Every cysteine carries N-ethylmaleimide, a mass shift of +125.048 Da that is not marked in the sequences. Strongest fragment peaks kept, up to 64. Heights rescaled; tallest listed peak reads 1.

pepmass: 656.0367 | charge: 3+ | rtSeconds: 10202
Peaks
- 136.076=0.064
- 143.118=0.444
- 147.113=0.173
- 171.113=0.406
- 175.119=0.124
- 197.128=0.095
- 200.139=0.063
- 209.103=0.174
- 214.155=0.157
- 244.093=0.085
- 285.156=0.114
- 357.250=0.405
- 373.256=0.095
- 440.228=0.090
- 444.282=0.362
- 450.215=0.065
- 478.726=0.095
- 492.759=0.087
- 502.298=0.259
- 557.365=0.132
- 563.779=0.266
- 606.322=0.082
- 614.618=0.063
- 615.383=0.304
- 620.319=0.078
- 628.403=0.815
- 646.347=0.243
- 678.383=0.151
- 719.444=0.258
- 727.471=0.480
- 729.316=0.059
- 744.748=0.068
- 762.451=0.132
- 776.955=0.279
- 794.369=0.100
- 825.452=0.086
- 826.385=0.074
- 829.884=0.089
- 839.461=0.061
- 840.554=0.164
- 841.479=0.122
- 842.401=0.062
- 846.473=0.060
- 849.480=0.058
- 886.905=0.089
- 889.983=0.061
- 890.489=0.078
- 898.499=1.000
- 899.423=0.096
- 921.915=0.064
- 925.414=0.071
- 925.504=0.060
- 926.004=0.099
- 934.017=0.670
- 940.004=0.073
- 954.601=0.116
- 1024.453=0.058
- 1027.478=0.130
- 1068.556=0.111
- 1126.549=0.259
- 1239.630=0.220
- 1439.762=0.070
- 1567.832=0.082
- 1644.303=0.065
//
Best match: VANEDVRDINLVAISPLK - 99%
Modifications: none
Theoretical neutral mass: 1965.0895 Da
Error: -0.6 ppm
Intensity explained: 66%
Bond coverage: 14 of 17
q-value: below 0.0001
What each peak is:
m/z 898.499: y16^2
m/z 628.403: y6
m/z 934.017: y17^2
m/z 727.471: y7
m/z 143.118: a2
m/z 171.113: b2
m/z 357.250: y3
m/z 444.282: y4
m/z 776.955: y14^2
m/z 563.779: b10^2
m/z 1126.549: b10
m/z 719.444: y13^2
m/z 1239.630: b11
m/z 147.113: y1
m/z 840.554: y8
m/z 557.365: y5
m/z 841.479: y15^2
m/z 954.601: y9
m/z 285.156: b3
m/z 926.004: y17-NH3^2 iso1
m/z 899.423: b8
m/z 244.093: NE internal
m/z 620.319: b11^2
m/z 890.489: y16-NH3^2 iso1
m/z 450.215: b8^2
m/z 889.983: y16-NH3^2
m/z 925.504: y17-NH3^2
Probably co-isolated: AHNGALPRPWNEEDANSFLEVVR, charge 4, m/z 656.08; its peaks: y1 175.119, b2 209.103, y3 373.256, y4 502.298, y5 615.383, y6 762.451, y7 849.480

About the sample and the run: The analysed material came from Drosophila melanogaster. Experimental condition: strain: S2R+; material: cells; genotype: control knockdown (lacZ dsRNA). Digested with trypsin. Acquisition: HCD on Q Exactive Plus.